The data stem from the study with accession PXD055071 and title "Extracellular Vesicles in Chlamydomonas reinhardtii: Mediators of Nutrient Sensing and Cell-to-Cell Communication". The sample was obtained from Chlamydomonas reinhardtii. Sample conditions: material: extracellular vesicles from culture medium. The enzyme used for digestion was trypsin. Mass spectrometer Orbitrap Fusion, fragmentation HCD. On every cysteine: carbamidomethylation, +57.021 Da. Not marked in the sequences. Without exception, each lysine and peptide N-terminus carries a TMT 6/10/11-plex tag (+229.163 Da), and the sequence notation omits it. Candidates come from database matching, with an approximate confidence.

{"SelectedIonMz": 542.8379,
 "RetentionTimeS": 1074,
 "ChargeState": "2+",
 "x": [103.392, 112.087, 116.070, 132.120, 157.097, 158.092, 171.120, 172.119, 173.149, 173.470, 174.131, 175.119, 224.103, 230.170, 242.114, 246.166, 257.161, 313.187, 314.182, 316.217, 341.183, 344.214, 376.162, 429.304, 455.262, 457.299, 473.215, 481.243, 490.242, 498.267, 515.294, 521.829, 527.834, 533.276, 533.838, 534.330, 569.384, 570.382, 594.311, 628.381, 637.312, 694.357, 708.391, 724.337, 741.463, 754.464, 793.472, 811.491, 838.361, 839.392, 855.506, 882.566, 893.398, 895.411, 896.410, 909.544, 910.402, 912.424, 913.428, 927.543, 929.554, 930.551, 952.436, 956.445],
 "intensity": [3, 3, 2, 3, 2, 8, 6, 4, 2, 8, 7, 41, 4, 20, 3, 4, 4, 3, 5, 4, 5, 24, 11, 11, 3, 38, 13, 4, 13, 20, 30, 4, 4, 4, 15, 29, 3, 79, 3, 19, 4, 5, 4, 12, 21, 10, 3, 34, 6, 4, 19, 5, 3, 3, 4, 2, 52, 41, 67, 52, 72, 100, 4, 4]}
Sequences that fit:
1. NLLPSGVR | confident, 99%
Modified residues: only the fixed ones; Theoretical neutral mass: 1083.6603 Da; Precursor error: +0.8 ppm; Cleavages seen: 6 of 7; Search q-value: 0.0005; Species: Chlamydomonas reinhardtii; Order taken from the database: P4-S5
Peak identities: 112.087: imm. R-NH3, 158.092: y1-NH3, 175.119: y1, 224.103: int(PSG-H2O), 230.170: tag ion, 242.114: int(PSG), 257.161: y2-NH3, 314.182: y3-NH3, 316.217: a1, 341.183: int(PSGV), 344.214: b1, 429.304: a2, 457.299: b2, 498.267: y5-NH3, 515.294: y5, 533.838: precursor-H2O++, 534.330: precursor-NH3++, 570.382: b3, 628.381: y6, 741.463: y7, 754.464: b5, 793.472: b6-H2O, 811.491: b6